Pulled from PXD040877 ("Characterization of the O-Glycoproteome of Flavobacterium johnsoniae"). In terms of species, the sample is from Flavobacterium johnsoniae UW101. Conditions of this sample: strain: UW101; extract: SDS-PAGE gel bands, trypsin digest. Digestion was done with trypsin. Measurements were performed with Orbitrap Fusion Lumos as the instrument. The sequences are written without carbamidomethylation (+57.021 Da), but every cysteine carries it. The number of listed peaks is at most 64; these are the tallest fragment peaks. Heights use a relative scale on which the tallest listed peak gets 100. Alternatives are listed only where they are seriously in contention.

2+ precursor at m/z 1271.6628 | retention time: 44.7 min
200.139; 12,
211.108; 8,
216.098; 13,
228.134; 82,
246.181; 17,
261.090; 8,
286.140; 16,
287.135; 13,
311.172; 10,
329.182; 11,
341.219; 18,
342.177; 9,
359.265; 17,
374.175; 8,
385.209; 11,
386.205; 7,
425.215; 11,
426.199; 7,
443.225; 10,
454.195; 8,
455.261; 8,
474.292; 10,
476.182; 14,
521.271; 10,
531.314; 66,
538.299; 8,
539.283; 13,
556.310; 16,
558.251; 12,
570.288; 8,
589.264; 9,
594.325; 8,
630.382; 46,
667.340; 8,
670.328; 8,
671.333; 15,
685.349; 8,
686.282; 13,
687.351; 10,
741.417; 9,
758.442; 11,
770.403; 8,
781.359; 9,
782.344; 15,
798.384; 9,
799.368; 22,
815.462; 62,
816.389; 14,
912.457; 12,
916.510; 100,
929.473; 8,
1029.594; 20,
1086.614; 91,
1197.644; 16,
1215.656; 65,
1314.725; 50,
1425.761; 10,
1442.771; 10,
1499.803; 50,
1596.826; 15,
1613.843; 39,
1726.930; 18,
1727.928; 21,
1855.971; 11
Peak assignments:
- 916.510: y9
- 1086.614: y11
- 228.134: b2
- 531.314: y5
- 1215.656: y12
- 815.462: y8
- 1314.725: y13
- 1499.803: y15
- 630.382: y6
- 1613.843: y16
- 799.368: b7-NH3
- 1727.928: y17+i
- 1029.594: y10
- 341.219: b3
- 1726.930: y17
- 359.265: y3
- 246.181: y2
- 1197.644: y12-H2O
- 556.310: b5
- 286.140: int(VEG)
- 1596.826: y16-NH3
- 476.182: int(NTME)
- 816.389: b7
- 216.098: int(NT)
- 539.283: b5-NH3
- 287.135: int(TGQ)
- 912.457: b8-NH3
- 200.139: a2
- 385.209: int(VGDI)
- 1855.971: y18
- 329.182: int(LNT)
- 758.442: y7
- 1425.761: y14-NH3
- 311.172: int(LNT-H2O)
- 474.292: y4
- 443.225: int(NLNT)
- 687.351: b6
- 342.177: int(NLN)
- 798.384: b7-H2O
- 741.417: y7-NH3
- 538.299: b5-H2O
- 670.328: b6-NH3
- 261.090: int(ME)
- 929.473: b8
- 211.108: b2-NH3
- 455.261: b4
- 374.175: int(MEL)
- 386.205: int(TGQV)
Ranked matches: {"LNLNTMELNGQVEGITGQVGDIVK": "99%"}
Modified residues: none
Molecular formula: C108H184N30O38S
Theoretical neutral mass: 2541.3109 Da
Bonds covered: 20 of 23
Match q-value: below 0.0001
Protein: PKD domain containing protein (Fjoh_1410, A5FK25)
Protein positions: 229-252
Observed mass: 2541.311 Da
Order taken from the database: L1-N2, G10-Q11, V23-K24